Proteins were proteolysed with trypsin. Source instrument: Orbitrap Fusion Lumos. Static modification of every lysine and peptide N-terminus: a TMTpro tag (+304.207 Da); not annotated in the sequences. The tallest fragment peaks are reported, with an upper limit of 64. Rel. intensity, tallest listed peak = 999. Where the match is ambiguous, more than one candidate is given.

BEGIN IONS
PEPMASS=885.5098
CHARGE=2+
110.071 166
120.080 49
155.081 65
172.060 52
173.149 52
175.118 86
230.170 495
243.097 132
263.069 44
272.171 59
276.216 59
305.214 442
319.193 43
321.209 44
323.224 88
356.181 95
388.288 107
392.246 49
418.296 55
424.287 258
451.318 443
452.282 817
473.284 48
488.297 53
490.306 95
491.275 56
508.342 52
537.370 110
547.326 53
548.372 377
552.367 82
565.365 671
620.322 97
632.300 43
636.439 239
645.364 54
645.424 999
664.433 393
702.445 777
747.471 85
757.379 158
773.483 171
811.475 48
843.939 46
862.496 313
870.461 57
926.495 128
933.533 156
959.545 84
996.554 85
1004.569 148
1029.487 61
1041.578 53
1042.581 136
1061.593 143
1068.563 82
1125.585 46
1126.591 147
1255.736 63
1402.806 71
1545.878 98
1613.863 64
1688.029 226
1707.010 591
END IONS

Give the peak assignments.
645.424: y3+
452.282: b1+
702.445: y4+
565.365: b2+
451.318: y1+
305.214: cleaved tag
664.433: b3+
548.372: y2+
862.496: b5-CH4SO+
424.287: a1+
636.439: a3+
773.483: y5+
933.533: b6-CH4SO+
1004.569: b7-CH4SO+
1061.593: b8-CH4SO+
1042.581: y8-CH4SO+
926.495: b5+
537.370: a2+
747.471: b4-CH4SO+
959.545: y7+
1068.563: b7+
155.081: int GP
120.080: imm. F
811.475: b4+
1125.585: b8+
263.069: int M(+15.99)D

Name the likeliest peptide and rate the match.
1) FLVM(+15.99)DAAGPPK: 99%

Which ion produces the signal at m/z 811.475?
At m/z 811.475 the ion is b4+, which denotes the first 4 residues (FLVM), charge 1+.

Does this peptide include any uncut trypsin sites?
Missed sites: 0.

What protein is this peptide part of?
Uroplakin-3b (Upk3b, Q80YF6), residues 156 to 166.

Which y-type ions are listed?
y1, y2, y3, y4, y5 and y7.